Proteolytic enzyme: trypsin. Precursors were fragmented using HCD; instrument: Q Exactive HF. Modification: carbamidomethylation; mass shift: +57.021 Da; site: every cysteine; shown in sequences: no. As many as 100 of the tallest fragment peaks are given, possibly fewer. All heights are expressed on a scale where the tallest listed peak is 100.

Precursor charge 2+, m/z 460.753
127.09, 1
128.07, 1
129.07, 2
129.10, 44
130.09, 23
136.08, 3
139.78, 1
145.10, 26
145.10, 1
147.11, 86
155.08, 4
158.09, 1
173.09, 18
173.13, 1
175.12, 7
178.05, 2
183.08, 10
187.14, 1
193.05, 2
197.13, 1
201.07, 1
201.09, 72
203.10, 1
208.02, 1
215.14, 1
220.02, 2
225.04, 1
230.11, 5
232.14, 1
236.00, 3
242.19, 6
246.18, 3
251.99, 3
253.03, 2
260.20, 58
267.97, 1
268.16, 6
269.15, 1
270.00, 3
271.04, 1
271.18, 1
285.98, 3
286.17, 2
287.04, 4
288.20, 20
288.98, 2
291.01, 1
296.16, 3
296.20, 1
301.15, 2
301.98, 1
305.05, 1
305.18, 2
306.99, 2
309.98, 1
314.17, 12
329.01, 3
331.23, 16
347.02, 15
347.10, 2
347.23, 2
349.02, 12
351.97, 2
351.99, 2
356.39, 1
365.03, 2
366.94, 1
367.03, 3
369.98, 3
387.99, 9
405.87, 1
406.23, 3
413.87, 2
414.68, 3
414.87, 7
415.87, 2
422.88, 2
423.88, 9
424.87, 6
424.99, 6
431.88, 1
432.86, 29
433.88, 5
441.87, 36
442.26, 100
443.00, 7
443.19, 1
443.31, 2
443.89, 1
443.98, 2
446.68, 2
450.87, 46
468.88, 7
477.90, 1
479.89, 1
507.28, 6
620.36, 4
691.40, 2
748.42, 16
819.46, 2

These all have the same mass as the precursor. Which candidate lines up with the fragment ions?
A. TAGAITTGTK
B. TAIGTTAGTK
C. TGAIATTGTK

TAGAITTGTK (A). Ion types: b and y; matched: 11 for A, 6 for B and 7 for C.

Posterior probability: 99%
Identified fragments:
- y1, 147.11
- y3, 305.18
- y4, 406.23
- y5, 507.28
- y6, 620.36
- y7, 691.40
- y8, 748.42
- y9, 819.46
- b2, 173.09
- b3, 230.11
- b4, 301.15
- y1-H2O, 129.10
- y1-NH3, 130.09
- b2-H2O, 155.08
- a2, 145.10
- int. AIT-H2O, 268.16
- int. AIT, 286.17